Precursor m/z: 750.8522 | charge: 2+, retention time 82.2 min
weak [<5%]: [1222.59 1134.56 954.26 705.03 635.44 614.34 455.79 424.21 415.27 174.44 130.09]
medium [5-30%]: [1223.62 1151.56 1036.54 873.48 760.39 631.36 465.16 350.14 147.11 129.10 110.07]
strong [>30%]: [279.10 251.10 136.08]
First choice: DYADYLEQNNKK
Confidence: confident
Chemical formula: C65H97N17O24; Calculated monoisotopic mass: 1499.6892 Da; Mass error: +0.4 ppm; Matched intensity: 87%; Precursor neutral mass: 1499.690 Da
Matched peaks: y1-H2O 129.10, y1-NH3 130.09, Imm-Y 136.08, y1 147.11, a2 251.10, b2 279.10, b3 350.14, b4 465.16, y5 631.36, y6 760.39, y7 873.48, y8 1036.54, y9 1151.56, y10 1222.59

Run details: Sample details: organism: Helicobacter pylori. Peptides were generated by digestion with trypsin.